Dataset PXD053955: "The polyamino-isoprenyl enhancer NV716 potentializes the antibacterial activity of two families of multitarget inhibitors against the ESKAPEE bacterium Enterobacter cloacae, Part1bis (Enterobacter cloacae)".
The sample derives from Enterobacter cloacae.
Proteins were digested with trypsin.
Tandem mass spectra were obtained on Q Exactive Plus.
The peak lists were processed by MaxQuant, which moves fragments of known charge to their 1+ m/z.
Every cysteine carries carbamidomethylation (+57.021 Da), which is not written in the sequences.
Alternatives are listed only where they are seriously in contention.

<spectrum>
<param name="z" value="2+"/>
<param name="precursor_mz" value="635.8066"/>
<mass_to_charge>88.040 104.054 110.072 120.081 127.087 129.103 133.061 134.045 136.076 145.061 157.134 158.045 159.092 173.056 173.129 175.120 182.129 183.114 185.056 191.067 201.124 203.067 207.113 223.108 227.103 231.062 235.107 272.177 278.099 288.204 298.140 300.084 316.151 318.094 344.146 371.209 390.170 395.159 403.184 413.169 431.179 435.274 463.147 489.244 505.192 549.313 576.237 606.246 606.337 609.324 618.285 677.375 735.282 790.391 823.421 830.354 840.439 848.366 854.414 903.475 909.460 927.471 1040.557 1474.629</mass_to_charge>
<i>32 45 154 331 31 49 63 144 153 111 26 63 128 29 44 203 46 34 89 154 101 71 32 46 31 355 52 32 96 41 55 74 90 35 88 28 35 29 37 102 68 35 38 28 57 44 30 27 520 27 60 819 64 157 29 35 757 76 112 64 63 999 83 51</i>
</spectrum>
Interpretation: N[Deamidated]DLSYAGNFLR
Match confidence: 0.98
Molecular formula: C56H83N15O19
Mass error: -0.3 ppm
Matched intensity: 68%
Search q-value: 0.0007
Residues the ladder does not order: N1-D2
What each peak is: 88.040 -> a(1), 120.081 -> imm F, 136.076 -> imm Y, 173.129 -> internal-LS-CO, 175.120 -> y(1), 183.114 -> internal-LS-H2O, 201.124 -> internal-LS, 203.067 -> a(2), 207.113 -> internal-YA-CO, 231.062 -> b(2), 235.107 -> internal-YA, 288.204 -> y(2), 316.151 -> a(3), 344.146 -> b(3), 403.184 -> a(4), 413.169 -> b(4)-H2O, 431.179 -> b(4), 435.274 -> y(3), 549.313 -> y(4), 576.237 -> b(5)-H2O, 606.337 -> y(5), 677.375 -> y(6), 840.439 -> y(7), 909.460 -> y(8)-H2O, 927.471 -> y(8), 1040.557 -> y(9)